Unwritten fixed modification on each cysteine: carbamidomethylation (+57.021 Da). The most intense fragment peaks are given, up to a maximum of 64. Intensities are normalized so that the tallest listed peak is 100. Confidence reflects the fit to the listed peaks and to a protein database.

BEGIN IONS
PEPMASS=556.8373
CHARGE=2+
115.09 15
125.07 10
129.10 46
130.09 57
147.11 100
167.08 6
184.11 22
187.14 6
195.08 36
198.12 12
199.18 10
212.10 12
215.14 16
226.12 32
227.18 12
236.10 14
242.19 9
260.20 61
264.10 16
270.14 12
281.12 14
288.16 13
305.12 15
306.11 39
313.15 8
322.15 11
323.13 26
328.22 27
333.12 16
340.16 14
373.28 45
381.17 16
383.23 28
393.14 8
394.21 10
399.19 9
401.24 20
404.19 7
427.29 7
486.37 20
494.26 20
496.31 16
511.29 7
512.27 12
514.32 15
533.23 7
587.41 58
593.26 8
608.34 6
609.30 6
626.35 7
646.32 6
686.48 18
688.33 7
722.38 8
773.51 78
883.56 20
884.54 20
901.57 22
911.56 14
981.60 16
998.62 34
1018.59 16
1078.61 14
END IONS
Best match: NPQSVTILIK
Est. probability: 0.99
Other candidates: none found
Chemical formula: C50H89N13O15 | Calculated mass: 1111.6601 Da | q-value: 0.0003 | Observed mass: 1111.660 Da | Order taken from the database: none
Peak assignments: 147.11 (y1) | 773.51 (y7) | 260.20 (y2) | 587.41 (y5) | 130.09 (y1-NH3) | 129.10 (y1-H2O) | 373.28 (y3) | 195.08 (b2-NH3) | 998.62 (y9) | 226.12 (internal-PQ) | 328.22 (internal-TIL) | 323.13 (b3-NH3) | 901.57 (y8) | 184.11 (a2) | 883.56 (y8-H2O) | 486.37 (y4) | 401.24 (internal-SVTI) | 884.54 (y8-NH3) | 686.48 (y6) | 981.60 (y9-NH3) | 215.14 (internal-TI) | 340.16 (b3) | 288.16 (internal-SVT) | 212.10 (b2) | 198.12 (internal-PQ-CO) | 270.14 (internal-SVT-H2O) | 227.18 (internal-IL) | 322.15 (b3-H2O) | 199.18 (internal-IL-CO) | 242.19 (y2-H2O) | 722.38 (b7-H2O) | 313.15 (internal-PQS) | 626.35 (internal-PQSVTI) | 427.29 (internal-VTIL) | 187.14 (internal-TI-CO) | 609.30 (b6-H2O)

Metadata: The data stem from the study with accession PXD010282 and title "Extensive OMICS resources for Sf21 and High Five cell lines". Organisms in this study: Spodoptera frugiperda and Trichoplusia ni. Sample conditions: strain: Sf21; material: cells; extract: tryptic peptides, high pH reversed-phase prefractionated; method: MaxQuant Andromeda peak list, HCD FTMS. Protein cleavage by trypsin. The software merged each recognised isotope cluster into one peak at charge 1.